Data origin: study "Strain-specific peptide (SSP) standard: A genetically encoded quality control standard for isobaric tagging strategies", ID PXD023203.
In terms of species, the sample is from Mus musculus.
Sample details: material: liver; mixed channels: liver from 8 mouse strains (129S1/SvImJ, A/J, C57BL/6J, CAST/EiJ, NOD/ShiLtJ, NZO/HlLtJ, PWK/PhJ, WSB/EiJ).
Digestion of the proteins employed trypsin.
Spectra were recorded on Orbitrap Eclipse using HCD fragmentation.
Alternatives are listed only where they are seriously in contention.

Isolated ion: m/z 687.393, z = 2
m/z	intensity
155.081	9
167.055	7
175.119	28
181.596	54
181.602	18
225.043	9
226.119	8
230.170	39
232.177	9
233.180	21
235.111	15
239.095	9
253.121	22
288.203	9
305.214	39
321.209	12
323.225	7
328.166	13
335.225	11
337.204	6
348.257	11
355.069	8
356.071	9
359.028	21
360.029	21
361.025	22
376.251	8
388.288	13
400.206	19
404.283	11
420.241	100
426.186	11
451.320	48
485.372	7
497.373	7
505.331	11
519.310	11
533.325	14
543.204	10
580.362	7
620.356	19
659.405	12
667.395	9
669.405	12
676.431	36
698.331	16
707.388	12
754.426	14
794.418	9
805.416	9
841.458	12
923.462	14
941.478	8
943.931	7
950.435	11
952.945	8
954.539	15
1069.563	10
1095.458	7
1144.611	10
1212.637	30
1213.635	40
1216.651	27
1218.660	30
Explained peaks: 305.21 is tag ion | 420.24 is b(1) | 451.32 is y(1) | 505.33 is a(2) | 533.33 is b(2) | 580.36 is y(2) | 620.36 is b(3) | 667.40 is y(3) | 707.39 is b(4) | 754.43 is y(4) | 794.42 is b(5) | 841.46 is y(5) | 923.46 is b(6) | 954.54 is y(6)
Rank 1: (+304.21)-DLSSSEK(+304.21) - firm
Modified residues: a TMTpro tag on the N-terminus and a TMTpro tag on K7; Molecular formula: C46[13C]14H102N10[15N]4O21; Monoisotopic mass: 1372.7695 Da; Intensity explained: 30%; Cleavages seen: 6 of 6; Source protein: Dynactin subunit 1 (Dctn1, O08788); Location: 379-385; Taxon: Mus musculus; Neutral mass: 1372.771 Da